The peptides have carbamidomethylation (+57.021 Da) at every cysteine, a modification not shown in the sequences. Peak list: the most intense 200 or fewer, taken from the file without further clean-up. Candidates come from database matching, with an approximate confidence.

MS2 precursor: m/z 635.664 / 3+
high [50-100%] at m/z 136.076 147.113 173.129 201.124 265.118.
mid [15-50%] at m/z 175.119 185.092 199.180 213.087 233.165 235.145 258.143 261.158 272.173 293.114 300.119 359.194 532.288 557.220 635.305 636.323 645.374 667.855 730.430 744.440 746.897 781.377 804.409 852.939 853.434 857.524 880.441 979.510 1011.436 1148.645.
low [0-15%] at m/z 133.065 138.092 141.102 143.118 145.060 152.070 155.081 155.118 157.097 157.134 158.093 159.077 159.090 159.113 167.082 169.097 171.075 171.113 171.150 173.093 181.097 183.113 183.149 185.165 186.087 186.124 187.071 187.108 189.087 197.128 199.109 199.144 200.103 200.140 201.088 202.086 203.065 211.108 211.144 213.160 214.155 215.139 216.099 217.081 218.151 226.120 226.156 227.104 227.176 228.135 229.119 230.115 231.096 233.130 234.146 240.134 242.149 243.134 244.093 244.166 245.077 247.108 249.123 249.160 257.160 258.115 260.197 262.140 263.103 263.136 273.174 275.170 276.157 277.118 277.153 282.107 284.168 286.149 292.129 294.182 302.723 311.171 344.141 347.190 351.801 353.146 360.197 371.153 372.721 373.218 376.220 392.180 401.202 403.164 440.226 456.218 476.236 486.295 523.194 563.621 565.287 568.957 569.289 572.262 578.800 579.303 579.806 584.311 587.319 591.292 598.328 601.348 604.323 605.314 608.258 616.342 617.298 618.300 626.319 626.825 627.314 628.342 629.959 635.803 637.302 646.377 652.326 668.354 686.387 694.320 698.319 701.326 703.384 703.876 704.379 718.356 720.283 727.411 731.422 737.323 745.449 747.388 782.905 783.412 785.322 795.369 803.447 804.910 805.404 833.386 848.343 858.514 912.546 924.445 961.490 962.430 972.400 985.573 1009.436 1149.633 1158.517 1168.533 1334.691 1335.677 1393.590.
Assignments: {"136.076": "Y immonium", "147.113": "y1", "173.129": "a2", "183.113": "b2-H2O", "201.124": "b2", "216.099": "int. SAG", "262.140": "y2", "282.107": "int. PDS-H2O", "300.119": "int. PDS", "372.721": "y6++", "532.288": "y4", "557.220": "int. PDSAGE", "568.957": "y15+++", "569.289": "y15+++ isotope", "628.342": "y5-NH3", "645.374": "y5", "646.377": "y5 isotope", "667.855": "y11++", "668.354": "y11++ isotope", "703.384": "y12++", "727.411": "y6-NH3", "744.440": "y6", "745.449": "y6 isotope", "746.897": "y13++", "804.409": "y14++", "804.910": "y14++ isotope", "852.939": "y15++", "853.434": "y15++ isotope", "857.524": "y7", "985.573": "y8", "1148.645": "y9", "1334.691": "y11"}
Matches:
  VTPDSAGEYQIVIRNDK	very high, 99%
Modified residues: none; Elemental formula: C82H133N23O29; Monoisotopic mass: 1903.9640 Da; Cleavages seen: 13 of 16; From protein: Kettin homolog (ketn-1, V6CLP5); Location: 4934-4950; Protein's organism: Caenorhabditis elegans; Measured neutral mass: 1903.970 Da
Further peaks fit a co-eluting peptide: YEVVEFETQK (2+), giving y2 275.170, b2 293.114, y3 376.220, y6 781.377, y7 880.441, y8 979.510

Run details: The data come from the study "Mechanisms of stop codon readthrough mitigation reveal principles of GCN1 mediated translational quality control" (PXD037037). The study's record names Caenorhabditis elegans and Homo sapiens. The digesting enzyme was trypsin. Acquired on Q Exactive HF with HCD.